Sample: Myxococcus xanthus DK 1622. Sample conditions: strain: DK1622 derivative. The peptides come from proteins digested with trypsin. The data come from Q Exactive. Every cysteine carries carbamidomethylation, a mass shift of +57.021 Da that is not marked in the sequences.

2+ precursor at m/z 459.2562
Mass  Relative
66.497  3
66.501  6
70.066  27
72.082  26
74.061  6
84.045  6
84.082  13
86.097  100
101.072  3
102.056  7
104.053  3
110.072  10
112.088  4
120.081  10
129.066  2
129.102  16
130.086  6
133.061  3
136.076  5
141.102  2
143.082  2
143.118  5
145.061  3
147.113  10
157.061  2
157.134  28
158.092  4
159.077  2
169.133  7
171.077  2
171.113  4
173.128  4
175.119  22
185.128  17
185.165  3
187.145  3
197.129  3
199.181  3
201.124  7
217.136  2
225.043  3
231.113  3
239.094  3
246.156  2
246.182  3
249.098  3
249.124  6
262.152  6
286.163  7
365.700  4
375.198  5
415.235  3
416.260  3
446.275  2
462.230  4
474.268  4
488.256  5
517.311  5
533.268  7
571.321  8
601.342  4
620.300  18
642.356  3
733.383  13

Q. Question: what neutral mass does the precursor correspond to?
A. Neutral mass = 2 × (m/z − 1.00728) = 916.498 Da.

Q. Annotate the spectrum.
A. [(175.119, "y1+ +R"), (262.152, "y2+ +S"), (462.230, "y4+ +AE"), (533.268, "y5+ +A"), (620.300, "y6+ +S"), (733.383, "y7+ +L"), (185.128, "b2+ +AL"), (158.092, "y1-NH3+"), (157.134, "a2+"), (143.082, "AA internal"), (159.077, "SA internal"), (173.128, "LS-CO internal"), (201.124, "LS internal"), (84.045, "imm. E-H2O"), (86.097, "imm. L/I"), (102.056, "imm. E"), (112.088, "imm. R-NH3")]

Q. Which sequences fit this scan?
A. ALLSAAESR
Est. probability: 99%
Likely interfering peptide: EFAPVAER (2+), giving y3+ 375.198, y4+ 474.268, y5+ 571.321, y6+ 642.356